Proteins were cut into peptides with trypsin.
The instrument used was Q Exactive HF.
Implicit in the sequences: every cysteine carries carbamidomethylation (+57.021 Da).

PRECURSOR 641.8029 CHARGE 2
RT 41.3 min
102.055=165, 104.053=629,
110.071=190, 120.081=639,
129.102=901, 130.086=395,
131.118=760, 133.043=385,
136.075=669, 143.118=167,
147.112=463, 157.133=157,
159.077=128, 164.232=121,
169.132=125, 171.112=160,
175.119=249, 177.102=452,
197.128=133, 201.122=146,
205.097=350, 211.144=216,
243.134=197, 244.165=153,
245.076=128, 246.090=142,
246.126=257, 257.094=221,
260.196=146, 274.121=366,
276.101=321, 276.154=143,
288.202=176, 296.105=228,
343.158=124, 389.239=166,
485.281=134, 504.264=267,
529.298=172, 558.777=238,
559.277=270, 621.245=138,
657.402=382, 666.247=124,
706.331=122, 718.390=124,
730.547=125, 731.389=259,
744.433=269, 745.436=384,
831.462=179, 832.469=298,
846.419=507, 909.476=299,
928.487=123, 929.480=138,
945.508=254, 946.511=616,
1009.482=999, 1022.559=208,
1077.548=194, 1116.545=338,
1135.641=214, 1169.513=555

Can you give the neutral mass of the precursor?
Multiplying (m/z − 1.00728) by 2 gives a neutral mass of 1281.591 Da.

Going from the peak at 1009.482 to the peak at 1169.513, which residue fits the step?
The step is 160.031; cysteine (C) with carbamidomethylation has residue mass 160.031 and matches it.

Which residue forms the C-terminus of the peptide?
Lysine [K].

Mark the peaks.
147.112	y1+
276.154	y2+
389.239	y3+
504.264	y4+
731.389	y6+
846.419	y7+
1009.482	y8+
1169.513	y9+
274.121	b2+
666.247	b5+
129.102	y1-H2O+
130.086	y1-NH3+
246.126	a2+
343.158	int. DNI
102.055	E immonium
133.043	C(cam) immonium
136.075	Y immonium

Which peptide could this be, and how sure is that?
1. ICYDNIDLEK	near certain

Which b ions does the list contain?
b2 and b5.

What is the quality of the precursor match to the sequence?
+0.1 ppm, based on a calculated m/z of 641.8028.

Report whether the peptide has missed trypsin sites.
No missed cleavages.

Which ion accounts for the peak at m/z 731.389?
The identity of the m/z 731.389 peak is y6+: the last 6 residues (NIDLEK), charge 1+.